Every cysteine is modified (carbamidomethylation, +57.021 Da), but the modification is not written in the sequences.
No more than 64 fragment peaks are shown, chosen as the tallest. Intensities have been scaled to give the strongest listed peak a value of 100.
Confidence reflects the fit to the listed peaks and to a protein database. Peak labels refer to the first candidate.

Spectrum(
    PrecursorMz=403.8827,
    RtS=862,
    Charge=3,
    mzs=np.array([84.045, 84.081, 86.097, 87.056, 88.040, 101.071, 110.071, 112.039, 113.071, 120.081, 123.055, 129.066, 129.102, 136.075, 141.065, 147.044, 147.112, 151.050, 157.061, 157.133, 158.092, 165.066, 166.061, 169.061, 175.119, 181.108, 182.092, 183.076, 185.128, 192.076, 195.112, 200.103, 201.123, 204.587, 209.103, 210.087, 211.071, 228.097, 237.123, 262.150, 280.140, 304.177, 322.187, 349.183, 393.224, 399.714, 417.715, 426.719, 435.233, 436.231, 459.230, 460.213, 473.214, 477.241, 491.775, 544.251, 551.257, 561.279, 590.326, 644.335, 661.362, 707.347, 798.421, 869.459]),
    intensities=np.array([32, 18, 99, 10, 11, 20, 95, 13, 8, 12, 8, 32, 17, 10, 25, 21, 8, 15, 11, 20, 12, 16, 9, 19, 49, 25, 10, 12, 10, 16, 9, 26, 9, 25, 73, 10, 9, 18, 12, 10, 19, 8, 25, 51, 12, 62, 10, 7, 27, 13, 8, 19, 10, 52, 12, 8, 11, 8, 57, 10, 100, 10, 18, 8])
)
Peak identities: 175.119: y1 +R; 262.150: y2 +S; 349.183: y3 +S; 477.241: y4 +Q; 590.326: y5 +L; 661.362: y6 +A; 798.421: y7 +H; 399.714: y7²⁺; 869.459: y8 +A; 435.233: y8²⁺; 491.775: y9²⁺ +L; 157.061: b1 +[Acetyl]-N; 228.097: b2 +A; 158.092: y1-NH3; 459.230: y4-H2O; 460.213: y4-NH3; 644.335: y6-NH3; 426.719: y8-NH3²⁺; 210.087: b2-H2O; 211.071: b2-NH3; 129.066: a1; 200.103: a2; 157.133: internal-AL-CO; 181.108: internal-AH-CO; 185.128: internal-AL; 209.103: internal-AH; 280.140: internal-AHA; 322.187: internal-LAH; 393.224: internal-ALAH; 84.045: imm Q-NH3; 86.097: imm L/I; 87.056: imm N; 101.071: imm Q; 110.071: imm H
Assignment: [Acetyl]-NALAHALQSSR - 0.85
Modifications: acetylation on the N-terminus | Calculated mass: 1208.6262 Da | Matched intensity: 73% | Bonds covered: 10 of 10 | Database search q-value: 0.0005

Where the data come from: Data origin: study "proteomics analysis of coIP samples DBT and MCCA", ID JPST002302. Sampled organism(s): Mus musculus. Sample conditions: genotype: wild type; treatment: IgG control pull-down. Proteolytic enzyme: trypsin. Instrument: Q Exactive (fragmentation by HCD).